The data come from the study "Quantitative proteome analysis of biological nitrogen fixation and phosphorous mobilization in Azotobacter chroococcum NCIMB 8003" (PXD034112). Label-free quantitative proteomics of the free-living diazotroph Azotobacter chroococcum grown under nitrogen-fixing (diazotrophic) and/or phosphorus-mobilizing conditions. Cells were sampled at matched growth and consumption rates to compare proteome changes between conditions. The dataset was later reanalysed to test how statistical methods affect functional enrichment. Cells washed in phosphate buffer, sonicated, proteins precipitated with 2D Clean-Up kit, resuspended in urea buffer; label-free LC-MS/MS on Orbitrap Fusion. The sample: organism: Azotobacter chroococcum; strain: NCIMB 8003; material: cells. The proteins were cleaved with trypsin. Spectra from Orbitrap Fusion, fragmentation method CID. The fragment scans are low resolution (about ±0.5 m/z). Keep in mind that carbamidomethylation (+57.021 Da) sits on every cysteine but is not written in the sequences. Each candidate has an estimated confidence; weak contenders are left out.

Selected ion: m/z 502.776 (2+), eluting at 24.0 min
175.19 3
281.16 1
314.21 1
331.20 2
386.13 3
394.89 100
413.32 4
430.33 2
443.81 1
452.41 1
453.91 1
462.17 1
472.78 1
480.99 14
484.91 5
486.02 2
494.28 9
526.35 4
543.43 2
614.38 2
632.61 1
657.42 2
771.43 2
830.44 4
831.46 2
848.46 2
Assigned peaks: y1 at 175.19 | y6(2+) at 394.89 | y3-NH3 at 413.32 | y3 at 430.33 | b4 at 462.17 | y4-NH3 at 526.35 | y6-NH3 at 771.43 | b7 at 830.44 | b7 iso1 at 831.46
Rank 1: TDNMIVRR [0.99]
Modified residues: none
Molecular formula: C40H73N15O13S
Calculated monoisotopic mass: 1003.5233 Da
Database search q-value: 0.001
Measured neutral mass: 1003.537 Da